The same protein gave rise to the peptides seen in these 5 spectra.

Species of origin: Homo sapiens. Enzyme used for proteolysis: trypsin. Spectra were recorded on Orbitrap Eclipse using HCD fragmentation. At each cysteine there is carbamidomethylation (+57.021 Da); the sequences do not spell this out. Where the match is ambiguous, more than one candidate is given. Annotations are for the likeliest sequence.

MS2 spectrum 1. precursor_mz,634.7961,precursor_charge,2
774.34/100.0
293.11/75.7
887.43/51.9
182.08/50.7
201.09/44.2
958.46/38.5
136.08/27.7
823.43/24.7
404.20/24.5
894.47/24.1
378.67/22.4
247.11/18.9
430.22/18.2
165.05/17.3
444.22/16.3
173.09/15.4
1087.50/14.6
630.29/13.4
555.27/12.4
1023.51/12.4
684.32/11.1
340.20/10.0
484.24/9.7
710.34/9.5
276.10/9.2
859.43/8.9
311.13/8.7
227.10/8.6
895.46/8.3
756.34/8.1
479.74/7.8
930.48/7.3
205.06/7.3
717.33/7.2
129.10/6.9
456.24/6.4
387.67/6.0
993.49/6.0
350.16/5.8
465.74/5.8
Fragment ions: 182.08 [y1 +Y] | 311.13 [y2 +E] | 404.20 [b4] | 630.29 [b6 +PE] | 717.33 [b7 +S] | 774.34 [b8 +G] | 387.67 [b8²⁺] | 887.43 [b9 +L] | 444.22 [b9²⁺] | 958.46 [b10 +A] | 479.74 [b10²⁺] | 1087.50 [b11 +E] | 293.11 [y2-H2O] | 340.20 [b4-CH4SO] | 350.16 [b7-H2O²⁺] | 756.34 [b8-H2O] | 378.67 [b8-H2O²⁺] | 823.43 [b9-CH4SO] | 894.47 [b10-CH4SO] | 1023.51 [b11-CH4SO] | 859.43 [a9] | 173.09 [internal-AE-CO] | 201.09 [internal-AE] | 205.06 [internal-M[Oxidation]G] | 227.10 [internal-PE] | 276.10 [internal-M[Oxidation]GA] | 484.24 [internal-PESGL] | 555.27 [internal-PESGLA] | 136.08 [imm. Y]
Candidate peptides:
#1 KM[Oxidation]GAPESGLAEY [99%]

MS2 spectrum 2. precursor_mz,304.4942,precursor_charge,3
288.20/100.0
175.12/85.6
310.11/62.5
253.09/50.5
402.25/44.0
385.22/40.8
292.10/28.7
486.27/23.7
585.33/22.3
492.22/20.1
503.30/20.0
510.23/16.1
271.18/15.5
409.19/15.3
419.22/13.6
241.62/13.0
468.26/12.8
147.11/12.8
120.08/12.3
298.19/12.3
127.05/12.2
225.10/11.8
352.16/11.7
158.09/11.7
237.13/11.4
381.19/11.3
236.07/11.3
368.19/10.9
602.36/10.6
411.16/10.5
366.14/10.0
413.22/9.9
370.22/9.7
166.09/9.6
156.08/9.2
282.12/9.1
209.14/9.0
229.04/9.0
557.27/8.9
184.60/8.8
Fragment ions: 175.12 [y1 +R] | 288.20 [y2 +L] | 402.25 [y3 +N] | 503.30 [y4 +T] | 602.36 [y5 +V] | 370.22 [y6²⁺ +H] | 310.11 [b3 +GDH] | 409.19 [b4 +V] | 510.23 [b5 +T] | 158.09 [y1-NH3] | 271.18 [y2-NH3] | 385.22 [y3-NH3] | 486.27 [y4-NH3] | 585.33 [y5-NH3] | 419.22 [y7-NH3²⁺] | 292.10 [b3-H2O] | 492.22 [b5-H2O] | 282.12 [a3] | 381.19 [a4] | 209.14 [internal-HV-CO] | 225.10 [internal-DH-CO] | 237.13 [internal-HV] | 253.09 [internal-DH] | 352.16 [internal-DHV]
Candidate peptides:
#1 GDHVTNLR [99%]

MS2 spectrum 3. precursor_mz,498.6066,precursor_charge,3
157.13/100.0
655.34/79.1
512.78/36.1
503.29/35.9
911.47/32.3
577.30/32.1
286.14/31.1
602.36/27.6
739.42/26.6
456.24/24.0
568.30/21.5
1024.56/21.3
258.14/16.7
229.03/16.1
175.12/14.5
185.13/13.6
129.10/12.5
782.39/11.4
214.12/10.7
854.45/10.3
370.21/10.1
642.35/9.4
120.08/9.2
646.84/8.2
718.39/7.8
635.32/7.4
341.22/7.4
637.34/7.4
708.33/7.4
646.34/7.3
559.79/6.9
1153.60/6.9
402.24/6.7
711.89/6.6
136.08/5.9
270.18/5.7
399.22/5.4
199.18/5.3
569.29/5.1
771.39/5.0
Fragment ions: 175.12 [y1 +R] | 402.24 [y3 +NL] | 503.29 [y4 +T] | 602.36 [y5 +V] | 739.42 [y6 +H] | 370.21 [y6²⁺] | 854.45 [y7 +D] | 911.47 [y8 +G] | 456.24 [y8²⁺] | 1024.56 [y9 +L] | 512.78 [y9²⁺] | 1153.60 [y10 +E] | 577.30 [y10²⁺] | 655.34 [y11²⁺ +K[Formyl]] | 711.89 [y12²⁺ +I] | 185.13 [b2 +AI] | 341.22 [b3 +K[Formyl]] | 568.30 [y10-H2O²⁺] | 646.34 [y11-H2O²⁺] | 646.84 [y11-NH3²⁺] | 157.13 [a2] | 258.14 [internal-K[Formyl]E-CO] | 270.18 [internal-IK[Formyl]] | 286.14 [internal-K[Formyl]E] | 399.22 [internal-IK[Formyl]E]
Candidate peptides:
#1 AIK[Formyl]ELGDHVTNLR [90%]

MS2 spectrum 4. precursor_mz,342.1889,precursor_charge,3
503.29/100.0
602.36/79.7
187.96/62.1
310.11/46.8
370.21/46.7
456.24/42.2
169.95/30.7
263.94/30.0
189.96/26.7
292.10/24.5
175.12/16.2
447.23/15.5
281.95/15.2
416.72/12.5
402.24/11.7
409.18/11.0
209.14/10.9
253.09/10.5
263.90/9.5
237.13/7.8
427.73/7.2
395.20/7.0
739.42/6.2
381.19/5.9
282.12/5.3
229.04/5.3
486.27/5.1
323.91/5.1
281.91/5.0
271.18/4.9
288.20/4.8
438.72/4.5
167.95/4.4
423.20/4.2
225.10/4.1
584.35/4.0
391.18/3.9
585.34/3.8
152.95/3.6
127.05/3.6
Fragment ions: 175.12 [y1 +R] | 288.20 [y2 +L] | 402.24 [y3 +N] | 503.29 [y4 +T] | 602.36 [y5 +V] | 739.42 [y6 +H] | 370.21 [y6²⁺] | 427.73 [y7²⁺ +D] | 456.24 [y8²⁺ +G] | 423.20 [b4] | 271.18 [y2-NH3] | 584.35 [y5-H2O] | 585.34 [y5-NH3] | 447.23 [y8-H2O²⁺] | 395.20 [a4] | 209.14 [internal-HV-CO] | 225.10 [internal-DH-CO] | 237.13 [internal-HV] | 253.09 [internal-DH] | 310.11 [internal-GDH] | 409.18 [internal-GDHV]
Candidate peptides:
#1 LGDHVTNLR [99%]

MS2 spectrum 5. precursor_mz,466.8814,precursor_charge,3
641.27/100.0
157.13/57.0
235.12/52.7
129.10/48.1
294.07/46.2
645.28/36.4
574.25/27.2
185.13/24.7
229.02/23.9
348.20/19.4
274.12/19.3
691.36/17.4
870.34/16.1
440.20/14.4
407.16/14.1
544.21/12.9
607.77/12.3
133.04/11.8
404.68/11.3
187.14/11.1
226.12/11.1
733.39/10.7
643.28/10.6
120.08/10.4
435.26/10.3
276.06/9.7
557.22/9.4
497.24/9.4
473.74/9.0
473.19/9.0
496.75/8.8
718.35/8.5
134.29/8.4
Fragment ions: 294.07 [y2 +CD] | 407.16 [y3 +L] | 544.21 [y4 +H] | 641.27 [y5 +P] | 870.34 [y7 +ND] | 607.77 [y10²⁺ +TDK] | 643.28 [y11²⁺ +A] | 185.13 [b2 +LA] | 496.75 [b9²⁺] | 276.06 [y2-H2O] | 157.13 [a2] | 235.12 [internal-PH] | 274.12 [internal-LC] | 348.20 [internal-PHL] | 133.04 [imm. C(cam)]
Candidate peptides:
#1 LATDKNDPHLCD [99%]

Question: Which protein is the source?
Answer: Ferritin heavy chain (FTH1, P02794).

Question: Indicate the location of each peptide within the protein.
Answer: LATDKNDPHLCD (121-132), AIKELGDHVTNLR (145-157), LGDHVTNLR (149-157), GDHVTNLR (150-157), KMGAPESGLAEY (158-169).

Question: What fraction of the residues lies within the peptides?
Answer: 37 of the 183 residues, or 20%.